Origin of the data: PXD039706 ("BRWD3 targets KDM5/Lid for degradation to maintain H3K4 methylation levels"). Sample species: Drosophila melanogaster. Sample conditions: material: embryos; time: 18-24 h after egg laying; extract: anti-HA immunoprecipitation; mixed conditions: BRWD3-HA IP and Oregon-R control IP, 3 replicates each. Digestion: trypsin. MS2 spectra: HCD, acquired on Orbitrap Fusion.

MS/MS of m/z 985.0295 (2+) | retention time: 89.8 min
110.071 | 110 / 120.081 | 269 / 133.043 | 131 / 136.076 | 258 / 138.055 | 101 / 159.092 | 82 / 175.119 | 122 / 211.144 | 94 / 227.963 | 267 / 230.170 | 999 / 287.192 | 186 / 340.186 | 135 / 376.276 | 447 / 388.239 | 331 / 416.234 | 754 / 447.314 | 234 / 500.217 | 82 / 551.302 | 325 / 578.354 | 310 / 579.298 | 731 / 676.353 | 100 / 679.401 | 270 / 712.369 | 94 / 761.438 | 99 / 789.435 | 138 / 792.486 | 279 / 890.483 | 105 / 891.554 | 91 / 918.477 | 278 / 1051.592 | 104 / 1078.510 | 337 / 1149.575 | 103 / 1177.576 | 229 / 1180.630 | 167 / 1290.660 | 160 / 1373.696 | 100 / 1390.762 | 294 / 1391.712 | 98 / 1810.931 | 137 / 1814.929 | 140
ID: (tmt)-GEYPLEC(cam)VLTMAK(tmt) - confident
Modifications: a TMT 6/10/11-plex tag on the N-terminus, carbamidomethylation on C7 and a TMT 6/10/11-plex tag on K13
Molecular formula: C82[13C]8H147N17[15N]2O25S2
Calculated mass: 1968.0466 Da
Matched intensity: 87%
Protein: Pyruvate kinase (Pyk, O62619)
Protein's organism: Drosophila melanogaster
Neutral mass: 1968.044 Da
Fragment ions: {"immonium C(cam)": 133.043, "immonium Y": 136.076, "int. PL": 211.144, "intact tag": 230.170, "b1": 287.192, "int. PLE": 340.186, "y1": 376.276, "a2": 388.239, "b2": 416.234, "y2": 447.314, "int. PLEC(cam)": 500.217, "a3": 551.302, "y3": 578.354, "b3": 579.298, "b4": 676.353, "y4": 679.401, "int. PLEC(cam)VL": 712.369, "a5": 761.438, "b5": 789.435, "y5": 792.486, "a6": 890.483, "y6": 891.554, "b6": 918.477, "y7": 1051.592, "b7": 1078.510, "a8": 1149.575, "b8": 1177.576, "y8": 1180.630, "b9": 1290.660, "b10-H2O": 1373.696, "y10": 1390.762, "b10": 1391.712}